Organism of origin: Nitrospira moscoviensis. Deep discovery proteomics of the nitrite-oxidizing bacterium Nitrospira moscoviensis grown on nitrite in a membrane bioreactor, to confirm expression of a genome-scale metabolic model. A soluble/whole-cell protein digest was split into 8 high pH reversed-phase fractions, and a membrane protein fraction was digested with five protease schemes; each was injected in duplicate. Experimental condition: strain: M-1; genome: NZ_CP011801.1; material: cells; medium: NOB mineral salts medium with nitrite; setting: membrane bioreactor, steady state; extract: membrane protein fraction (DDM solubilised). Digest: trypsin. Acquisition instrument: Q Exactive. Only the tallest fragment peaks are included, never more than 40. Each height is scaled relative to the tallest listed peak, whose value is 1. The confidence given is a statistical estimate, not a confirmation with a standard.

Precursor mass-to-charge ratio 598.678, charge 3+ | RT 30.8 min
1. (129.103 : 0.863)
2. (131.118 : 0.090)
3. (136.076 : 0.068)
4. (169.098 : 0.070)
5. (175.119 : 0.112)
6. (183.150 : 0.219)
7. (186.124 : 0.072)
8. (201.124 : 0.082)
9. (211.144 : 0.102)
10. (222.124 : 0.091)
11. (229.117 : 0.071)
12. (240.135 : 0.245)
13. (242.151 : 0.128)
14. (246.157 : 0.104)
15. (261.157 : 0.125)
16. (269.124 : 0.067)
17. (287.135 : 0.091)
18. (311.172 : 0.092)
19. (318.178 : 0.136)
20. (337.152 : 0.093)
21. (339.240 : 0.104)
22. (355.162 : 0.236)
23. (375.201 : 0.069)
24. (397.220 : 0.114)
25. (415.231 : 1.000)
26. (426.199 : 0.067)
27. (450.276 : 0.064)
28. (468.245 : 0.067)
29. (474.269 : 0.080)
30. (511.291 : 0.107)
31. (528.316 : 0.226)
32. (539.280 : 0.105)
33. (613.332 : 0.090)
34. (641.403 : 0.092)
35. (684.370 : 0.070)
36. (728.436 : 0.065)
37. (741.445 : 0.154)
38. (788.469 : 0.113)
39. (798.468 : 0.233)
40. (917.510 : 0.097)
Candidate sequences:
- [-17.0265]-QKDLAPLKEFILPGGGK, probability 0.99
Modifications: cyclisation to pyroglutamate on the N-terminus
Formula: C84H136N20O23
Monoisotopic mass: 1793.0087 Da
Explained intensity: 73%
Cleavages seen: 11 of 16
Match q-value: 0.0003
Precursor neutral mass: 1793.012 Da
Residues whose order the peaks leave open: Q1-K2, P6-K8, G15-K17
Fragment ions:
ion	m/z
y5	415.231
y1-H2O	129.103
b2	240.135
b3	355.162
y6	528.316
int. PL-CO	183.150
y4	318.178
y3	261.157
y8	788.469
y6-NH3	511.291
b5	539.280
int. PLK	339.240
int. PL	211.144
y9	917.510
b3-H2O	337.152
y7	641.403
b2-H2O	222.124
int. DL-CO	201.124
y2-H2O	186.124
int. DL	229.117
int. AP	169.098
b4	468.245
int. PGGG	269.124
int. PLKEFI	728.436